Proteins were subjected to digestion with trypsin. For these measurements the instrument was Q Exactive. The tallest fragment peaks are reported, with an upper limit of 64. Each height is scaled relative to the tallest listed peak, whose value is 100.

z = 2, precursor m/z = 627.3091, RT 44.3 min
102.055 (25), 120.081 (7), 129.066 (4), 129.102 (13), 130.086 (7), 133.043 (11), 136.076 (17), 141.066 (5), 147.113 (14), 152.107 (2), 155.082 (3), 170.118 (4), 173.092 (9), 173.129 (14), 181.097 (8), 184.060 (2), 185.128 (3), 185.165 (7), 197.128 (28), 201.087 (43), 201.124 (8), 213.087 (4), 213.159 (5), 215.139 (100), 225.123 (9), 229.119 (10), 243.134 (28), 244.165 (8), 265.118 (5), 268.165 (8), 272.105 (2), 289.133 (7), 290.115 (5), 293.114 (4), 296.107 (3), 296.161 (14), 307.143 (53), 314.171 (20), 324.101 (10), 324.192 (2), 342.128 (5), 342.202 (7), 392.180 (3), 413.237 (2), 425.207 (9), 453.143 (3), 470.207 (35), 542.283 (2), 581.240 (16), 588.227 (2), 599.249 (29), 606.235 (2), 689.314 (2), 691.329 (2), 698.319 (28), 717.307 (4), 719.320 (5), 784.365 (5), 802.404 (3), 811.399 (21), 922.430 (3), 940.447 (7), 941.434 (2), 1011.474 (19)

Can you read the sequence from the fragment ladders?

Precursor m/z 627.3091 at 2+ works out to 1252.604 Da neutral mass.

y ladder, starting at 19.018 for water plus a proton, read from the C-terminus:
y1 147.113: +128.095 = K
y2 307.143: +160.030 = C(+57.02)
y3 470.207: +163.064 = Y
y4 599.249: +129.042 = E
y5 698.319: +99.070 = V
y6 811.399: +113.080 = L/I
y7 940.447: +129.048 = E
y8 1011.474: +71.027 = A
From the end of the y ladder to the whole peptide (MH+): 242.14 = a gap that could be E + L/I, or K + N

b series, N-terminal residue first, counted from a proton (1.007):
b2 243.134: +242.127 = a gap that could be E + L/I, or K + N
b3 314.171: +71.037 = A

Reading, N- to C-terminus: [gap 242.127]AELVEYC[+57.0215]K (unresolved stretches are given as masses). L = Leu or Ile.

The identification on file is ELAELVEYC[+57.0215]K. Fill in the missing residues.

The gap of 242.127 is EL, calculated 242.127.
The peptide's calculated mass is 1252.601 Da.

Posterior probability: 99%
Annotation: y1 = 147.11, y2 = 307.14, y3 = 470.21, y4 = 599.25, y5 = 698.32, y6 = 811.40, y7 = 940.45, y8 = 1011.47, b2 = 243.13, b3 = 314.17, y1-H2O = 129.10, y1-NH3 = 130.09, y2-H2O = 289.13, y2-NH3 = 290.12, y4-H2O = 581.24, y7-H2O = 922.43, b2-H2O = 225.12, b3-H2O = 296.16, b4-H2O = 425.21, a1 = 102.06, a2 = 215.14, int. AE-CO = 173.09, int. LA = 185.13, int. LV-CO = 185.17, int. AE = 201.09, int. VE-CO = 201.12, int. LV = 213.16, int. VE = 229.12, int. EY-CO = 265.12, int. EY = 293.11, int. YC[+57.0215]-CO = 296.11, int. YC[+57.0215] = 324.10, int. ELV-H2O = 324.19, int. ELV = 342.20, int. VEY = 392.18, int. AELV = 413.24, int. EYC[+57.0215] = 453.14, imm(C(cam)) = 133.04, imm(Y) = 136.08